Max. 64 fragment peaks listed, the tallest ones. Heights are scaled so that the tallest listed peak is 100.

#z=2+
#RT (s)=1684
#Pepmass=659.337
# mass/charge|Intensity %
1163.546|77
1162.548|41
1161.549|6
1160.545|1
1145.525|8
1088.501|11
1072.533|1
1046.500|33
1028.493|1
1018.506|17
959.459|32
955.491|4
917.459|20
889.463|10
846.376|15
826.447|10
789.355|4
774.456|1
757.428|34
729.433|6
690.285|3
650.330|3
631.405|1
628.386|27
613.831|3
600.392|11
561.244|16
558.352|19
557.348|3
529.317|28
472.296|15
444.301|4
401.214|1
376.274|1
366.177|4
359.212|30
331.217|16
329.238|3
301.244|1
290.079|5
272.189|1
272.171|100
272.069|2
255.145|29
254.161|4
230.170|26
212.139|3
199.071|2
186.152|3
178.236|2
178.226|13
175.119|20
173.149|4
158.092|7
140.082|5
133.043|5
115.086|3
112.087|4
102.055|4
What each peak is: 175.12 (y(1)); 272.17 (y(2)); 401.21 (y(3)); 561.24 (y(4)); 690.29 (y(5)); 789.36 (y(6)); 846.38 (y(7)); 959.46 (y(8)); 359.21 (b(1)); 472.30 (b(2)); 529.32 (b(3)); 628.39 (b(4)); 757.43 (b(5)); 917.46 (b(6)); 1046.50 (b(7)); 158.09 (y(1)-NH3); 254.16 (y(2)-H2O); 255.15 (y(2)-NH3); 1028.49 (b(7)-H2O); 331.22 (a(1)); 444.30 (a(2)); 600.39 (a(4)); 729.43 (a(5)); 889.46 (a(6)); 1018.51 (a(7)); 650.33 (precursor-H2O^2); 272.07 (EC[Carbamidomethyl]-H2O internal); 290.08 (EC[Carbamidomethyl] internal); 102.06 (imm. E); 112.09 (imm. R-NH3); 133.04 (imm. C(cam)); 230.17 (intact tag)
ID: [TMT6plex]-ELGVEC[Carbamidomethyl]EPR
Conf.: 0.99
Competing matches: none
Calculated mass: 1316.6597 Da
Explained intensity: 70%
Protein match: Fatty acid-binding protein 9 (Fabp9, P55054)
Position in protein: 23-31
Protein's organism: Rattus norvegicus
Stretches of unproven order: none

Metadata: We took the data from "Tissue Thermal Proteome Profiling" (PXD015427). Material from Rattus norvegicus was analysed. Heated tissue or blood lysates processed with modified SP3, trypsin digestion, TMT10 labelling; shotgun LC-MS/MS on Q Exactive and Orbitrap Fusion Lumos. Protein cleavage by trypsin. Fragmentation by HCD.